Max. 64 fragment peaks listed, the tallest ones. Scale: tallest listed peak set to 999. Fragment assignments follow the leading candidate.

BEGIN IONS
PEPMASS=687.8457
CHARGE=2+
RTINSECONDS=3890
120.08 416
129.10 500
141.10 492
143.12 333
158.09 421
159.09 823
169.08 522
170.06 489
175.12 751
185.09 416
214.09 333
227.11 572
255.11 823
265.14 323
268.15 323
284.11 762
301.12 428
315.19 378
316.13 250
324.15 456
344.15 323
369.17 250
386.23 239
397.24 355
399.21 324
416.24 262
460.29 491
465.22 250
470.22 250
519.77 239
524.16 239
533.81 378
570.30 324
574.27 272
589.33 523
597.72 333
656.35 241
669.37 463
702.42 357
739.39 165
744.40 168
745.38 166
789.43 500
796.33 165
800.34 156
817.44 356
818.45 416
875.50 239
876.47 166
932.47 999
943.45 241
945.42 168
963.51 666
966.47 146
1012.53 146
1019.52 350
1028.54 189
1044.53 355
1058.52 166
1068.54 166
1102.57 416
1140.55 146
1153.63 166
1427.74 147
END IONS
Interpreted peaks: y1 at 175.12, b4-H2O at 255.11, internal-LDD at 344.15, y4 at 460.29, y5 at 589.33, y6 at 702.42, y7 at 817.44, y8 at 932.47, y9-NH3 at 1028.54, y10 at 1102.57
Top hit: GGSAGLDDLETLAR (0.99)
Mods: none
Precursor mass error: -1.3 ppm
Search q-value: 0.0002
Organism: Corynebacterium glutamicum

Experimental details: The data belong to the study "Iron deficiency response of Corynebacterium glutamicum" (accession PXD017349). The specimen is from Corynebacterium glutamicum ATCC 13032. Sample conditions: strain: ATCC 13032; genotype: wild type; material: cells; medium: glucose minimal medium; time: late exponential phase; treatment: regular iron; dose: 36 µM iron. Protease for the digest: trypsin. The experiment used TripleTOF 6600 as its mass spectrometer.